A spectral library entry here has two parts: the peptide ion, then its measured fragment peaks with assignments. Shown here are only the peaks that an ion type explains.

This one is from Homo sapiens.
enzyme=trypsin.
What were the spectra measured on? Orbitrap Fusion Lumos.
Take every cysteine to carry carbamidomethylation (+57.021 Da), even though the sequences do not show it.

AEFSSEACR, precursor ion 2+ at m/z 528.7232
mz[102.055]=78 imm E
mz[120.080]=575 imm F
mz[173.091]=557 a2
mz[175.118]=137 y1
mz[201.086]=535 b2
mz[207.112]=133 int(FS-CO)
mz[235.107]=89 int(FS)
mz[335.150]=59 y2
mz[348.159]=53 b3
mz[406.186]=204 y3
mz[535.229]=164 y4
mz[622.260]=606 y5
mz[691.285]=41 y6-H2O
mz[709.292]=859 y6
mz[838.356]=50 y7-H2O
mz[856.360]=999 y7
Conf.: 99%

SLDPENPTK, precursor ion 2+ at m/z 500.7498
mz[129.102]=227 y1-H2O
mz[130.086]=23 y1-NH3
mz[147.113]=64 y1
mz[173.128]=999 a2
mz[201.123]=309 b2
mz[227.102]=45 int(PE)
mz[229.119]=30 int(LD)
mz[248.160]=28 y2
mz[298.139]=30 b3-H2O
mz[316.150]=113 b3
mz[341.146]=61 int(PEN)
mz[342.126]=30 int(DPE)
mz[343.177]=77 y6++
mz[345.213]=159 y3
mz[400.691]=41 y7++
mz[441.241]=31 y4-H2O
mz[459.255]=104 y4
mz[539.249]=24 int(PENPT)
mz[588.303]=36 y5
mz[667.339]=31 y6-H2O
mz[685.349]=744 y6
mz[782.371]=34 y7-H2O
mz[800.375]=391 y7
Conf.: 99%